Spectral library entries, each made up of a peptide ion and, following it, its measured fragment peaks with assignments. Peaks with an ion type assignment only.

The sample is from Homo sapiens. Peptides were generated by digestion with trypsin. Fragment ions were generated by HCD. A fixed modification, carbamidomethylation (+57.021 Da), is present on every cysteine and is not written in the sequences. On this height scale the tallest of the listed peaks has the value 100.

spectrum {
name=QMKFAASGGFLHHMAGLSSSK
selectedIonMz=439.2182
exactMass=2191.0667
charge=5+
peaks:
* 110.071 <80> (imm H)
* 120.080 <75> (imm F)
* 129.102 <67> (y(1)-H2O)
* 130.086 <20> (y(1)-NH3)
* 145.060 <6> (internal-SG)
* 147.112 <30> (y(1))
* 216.133 <15> (y(2)-H2O)
* 234.144 <43> (y(2))
* 242.094 <9> (b(2)-H2O)
* 251.149 <11> (internal-LH)
* 275.123 <12> (internal-HH)
* 280.652 <15> (y(6)-H2O++)
* 316.171 <18> (y(7)-H2O++)
* 321.176 <43> (y(3))
* 370.194 <6> (b(3)-H2O)
* 390.196 <15> (y(4)-H2O)
* 408.207 <100> (y(4))
* 459.229 <14> (y(9)++)
* 518.240 <36> (b(4)-NH3)
* 521.291 <10> (y(5))
* 527.756 <15> (y(10)++)
* 561.286 <14> (y(6)-NH3)
* 578.311 <38> (y(6))
* 584.297 <9> (y(11)++)
* 589.277 <38> (b(5)-NH3)
* 629.310 <38> (b(12)-H2O++)
* 629.809 <41> (b(12)-NH3++)
* 649.341 <31> (y(7))
* 660.317 <5> (b(6)-NH3)
* 686.344 <11> (y(13)++)
* 697.838 <12> (b(13)-H2O++)
* 698.334 <32> (b(13)-NH3++)
* 714.855 <16> (y(14)++)
* 758.369 <6> (y(15)++)
* 780.391 <23> (y(8))
* 827.879 <5> (b(16)-NH3++)
* 917.442 <10> (y(9))
}
Confidence: 99%

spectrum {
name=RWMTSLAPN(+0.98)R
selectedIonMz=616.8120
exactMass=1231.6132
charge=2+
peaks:
* 112.087 <7> (imm R-NH3)
* 157.108 <17> (y(1)-H2O)
* 158.092 <7> (y(1)-NH3)
* 159.091 <13> (imm W)
* 175.119 <99> (y(1))
* 290.132 <10> (internal-WM-CO)
* 318.125 <7> (internal-WM)
* 370.172 <30> (y(3)-NH3)
* 387.196 <10> (y(3))
* 607.813 <22> (prec-H2O++)
* 608.302 <100> (prec-NH3++)
* 759.395 <11> (y(7))
* 775.398 <12> (b(6))
* 818.427 <15> (a(7))
* 829.399 <6> (b(7)-NH3)
* 846.431 <33> (b(7))
* 890.436 <15> (y(8))
* 1041.477 <7> (b(9)-NH3)
* 1058.507 <54> (b(9))
* 1076.515 <34> (y(9))
}
Confidence: 99%